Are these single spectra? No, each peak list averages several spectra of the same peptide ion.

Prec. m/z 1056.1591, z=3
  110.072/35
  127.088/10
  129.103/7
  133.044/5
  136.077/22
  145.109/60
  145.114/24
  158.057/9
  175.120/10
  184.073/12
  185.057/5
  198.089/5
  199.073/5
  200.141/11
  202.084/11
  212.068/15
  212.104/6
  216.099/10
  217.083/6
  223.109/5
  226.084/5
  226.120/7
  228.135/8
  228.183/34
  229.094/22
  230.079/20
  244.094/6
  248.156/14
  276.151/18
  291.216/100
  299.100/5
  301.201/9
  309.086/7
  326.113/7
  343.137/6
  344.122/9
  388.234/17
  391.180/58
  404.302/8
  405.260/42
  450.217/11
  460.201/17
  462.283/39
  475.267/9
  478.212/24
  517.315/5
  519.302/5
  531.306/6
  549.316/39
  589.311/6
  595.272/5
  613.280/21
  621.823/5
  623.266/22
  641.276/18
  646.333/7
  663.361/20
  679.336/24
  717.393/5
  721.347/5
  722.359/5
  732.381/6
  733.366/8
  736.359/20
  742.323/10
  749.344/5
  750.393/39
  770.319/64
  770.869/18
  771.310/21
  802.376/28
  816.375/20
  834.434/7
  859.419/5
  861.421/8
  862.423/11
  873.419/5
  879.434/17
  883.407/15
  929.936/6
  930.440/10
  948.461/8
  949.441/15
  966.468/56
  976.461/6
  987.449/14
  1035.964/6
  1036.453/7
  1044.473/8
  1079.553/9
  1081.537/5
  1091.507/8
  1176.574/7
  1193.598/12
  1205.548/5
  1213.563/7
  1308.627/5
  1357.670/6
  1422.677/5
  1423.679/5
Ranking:
1. [iTRAQ4plex]-MDSYEISK[iTRAQ4plex]DNC[Carbamidomethyl]INDNISESNSGNK[iTRAQ4plex] (confidence 99%)
Molecular formula: C120[13C]9H208N35[15N]3O50S2; Calculated mass: 3165.4556 Da
Interpreted peaks: {"133.044": "imm. C(cam)", "136.077": "imm. Y", "145.109": "tag ion", "184.073": "int(SN-H2O)", "199.073": "int(SE-H2O)", "200.141": "int(IN-CO)", "202.084": "int(SN)", "217.083": "int(SE)", "228.135": "int(IN)", "230.079": "int(DN)", "248.156": "a(1)", "276.151": "b(1)", "291.216": "y(1)", "344.122": "int(NDN)", "388.234": "y(2)-NH3", "391.180": "b(2)", "405.260": "y(2)", "450.217": "a(3)", "460.201": "b(3)-H2O", "462.283": "y(3)", "475.267": "int(SK[iTRAQ4plex]D)", "478.212": "b(3)", "531.306": "y(4)-H2O", "549.316": "y(4)", "589.311": "int(SK[iTRAQ4plex]DN)", "613.280": "a(4)", "621.823": "b(8)++", "623.266": "b(4)-H2O", "641.276": "b(4)", "646.333": "y(5)-NH3", "663.361": "y(5)", "679.336": "b(9)++", "732.381": "y(6)-H2O", "733.366": "y(6)-NH3", "736.359": "b(10)++", "742.323": "a(5)", "750.393": "y(6)", "770.319": "b(5)", "771.310": "b(5) iso1", "816.375": "b(11)++", "861.421": "y(7)-H2O", "879.434": "y(7)", "883.407": "b(6)", "929.936": "b(13)++", "930.440": "b(13)++ iso1", "948.461": "y(8)-H2O", "949.441": "y(8)-NH3", "966.468": "y(8)", "987.449": "b(14)++", "1035.964": "b(15)-NH3++", "1036.453": "b(15)-NH3++ iso1", "1044.473": "b(15)++", "1079.553": "y(9)", "1176.574": "y(10)-NH3", "1193.598": "y(10)", "1308.627": "y(11)", "1357.670": "b(9)", "1422.677": "y(12)", "1423.679": "y(12) iso1"}

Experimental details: This one is from Plasmodium falciparum. Precursors were fragmented using HCD.